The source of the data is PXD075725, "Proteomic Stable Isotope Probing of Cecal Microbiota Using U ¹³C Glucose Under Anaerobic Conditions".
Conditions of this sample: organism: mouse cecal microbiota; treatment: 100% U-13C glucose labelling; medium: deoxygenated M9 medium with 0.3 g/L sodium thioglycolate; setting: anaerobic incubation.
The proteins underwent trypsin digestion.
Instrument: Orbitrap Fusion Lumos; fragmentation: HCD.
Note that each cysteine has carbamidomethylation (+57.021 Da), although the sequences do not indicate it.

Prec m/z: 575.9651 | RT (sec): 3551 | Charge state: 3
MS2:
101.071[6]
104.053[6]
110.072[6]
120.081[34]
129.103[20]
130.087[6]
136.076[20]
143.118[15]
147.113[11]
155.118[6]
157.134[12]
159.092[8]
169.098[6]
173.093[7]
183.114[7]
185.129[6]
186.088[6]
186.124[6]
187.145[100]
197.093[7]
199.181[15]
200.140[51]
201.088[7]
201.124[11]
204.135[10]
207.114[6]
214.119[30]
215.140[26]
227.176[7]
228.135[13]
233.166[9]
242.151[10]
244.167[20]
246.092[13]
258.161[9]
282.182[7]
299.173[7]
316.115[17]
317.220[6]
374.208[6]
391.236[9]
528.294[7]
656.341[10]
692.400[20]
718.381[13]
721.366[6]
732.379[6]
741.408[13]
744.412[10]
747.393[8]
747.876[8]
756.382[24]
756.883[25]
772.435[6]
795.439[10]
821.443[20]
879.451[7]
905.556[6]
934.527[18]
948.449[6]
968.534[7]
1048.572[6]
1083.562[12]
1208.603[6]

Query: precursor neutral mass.
1724.873 Da; that is (m/z − 1.00728) times 3.

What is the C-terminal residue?
K, that is, lysine.

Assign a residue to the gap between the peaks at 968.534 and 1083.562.
The gap amounts to 115.028; the matching residue is aspartate (D) at residue mass 115.027.

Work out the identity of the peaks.
187.15 [a2], 120.08 [immonium F], 215.14 [b2], 756.88 [y13 2+ isotope], 756.38 [y13 2+], 244.17 [y2], 129.10 [y1-H2O], 316.12 [internal-AED], 741.41 [y6], 1083.56 [y9], 147.11 [y1], 656.34 [y11 2+], 391.24 [y3], 528.29 [y4], 968.53 [y8], 110.07 [immonium H], 130.09 [y1-NH3], 374.21 [y3-NH3]

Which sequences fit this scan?
TLAEDIDNINVHFPK [high, 99%]

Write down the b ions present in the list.
b2.

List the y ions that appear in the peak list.
y1, y2, y3, y4, y6, y8, y9, y11 and y13.